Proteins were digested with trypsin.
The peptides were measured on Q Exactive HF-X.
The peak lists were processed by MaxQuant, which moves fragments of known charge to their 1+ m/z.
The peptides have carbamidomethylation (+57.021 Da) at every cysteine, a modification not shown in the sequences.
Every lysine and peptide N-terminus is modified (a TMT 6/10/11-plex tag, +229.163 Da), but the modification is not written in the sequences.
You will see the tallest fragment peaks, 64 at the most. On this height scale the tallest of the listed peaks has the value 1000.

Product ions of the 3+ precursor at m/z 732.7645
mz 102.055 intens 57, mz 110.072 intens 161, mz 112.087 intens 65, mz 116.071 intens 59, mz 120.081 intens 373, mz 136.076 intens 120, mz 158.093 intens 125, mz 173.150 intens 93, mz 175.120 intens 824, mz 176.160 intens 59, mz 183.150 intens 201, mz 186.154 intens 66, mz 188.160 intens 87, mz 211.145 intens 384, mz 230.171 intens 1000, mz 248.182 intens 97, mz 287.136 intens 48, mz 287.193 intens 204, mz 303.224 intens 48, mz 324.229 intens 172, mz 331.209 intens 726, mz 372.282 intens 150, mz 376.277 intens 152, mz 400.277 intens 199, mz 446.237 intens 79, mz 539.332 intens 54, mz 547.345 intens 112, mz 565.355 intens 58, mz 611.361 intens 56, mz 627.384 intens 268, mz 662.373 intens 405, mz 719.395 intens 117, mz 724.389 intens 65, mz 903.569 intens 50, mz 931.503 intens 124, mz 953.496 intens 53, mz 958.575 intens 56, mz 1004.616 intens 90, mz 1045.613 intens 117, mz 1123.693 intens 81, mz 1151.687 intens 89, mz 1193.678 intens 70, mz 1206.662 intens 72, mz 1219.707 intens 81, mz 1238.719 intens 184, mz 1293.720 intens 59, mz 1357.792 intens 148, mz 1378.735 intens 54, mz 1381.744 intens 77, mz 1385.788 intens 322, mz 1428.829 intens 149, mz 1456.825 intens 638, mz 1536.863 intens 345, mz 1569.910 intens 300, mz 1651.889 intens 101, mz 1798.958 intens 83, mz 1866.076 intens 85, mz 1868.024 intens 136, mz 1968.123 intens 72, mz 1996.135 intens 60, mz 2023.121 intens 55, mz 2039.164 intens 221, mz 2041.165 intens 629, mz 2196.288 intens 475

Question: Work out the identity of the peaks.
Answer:
175.120,y1
627.384,y5
958.575,y8
1045.613,y9
1293.720,y11
1866.076,y15
903.569,b5
1004.616,b6
1151.687,b7
1238.719,b8
1385.788,b9
1456.825,b10
1569.910,b11
158.093,y1-NH3
287.136,y2-NH3
303.224,a1
1123.693,a7
1357.792,a9
1428.829,a10
2196.288,prec
324.229,internal IPL
102.055,immonium E
112.087,immonium R-NH3
120.081,immonium F
230.171,whole tag

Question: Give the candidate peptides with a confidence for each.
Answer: TGTGKTFSFAIPLIER, probability 99%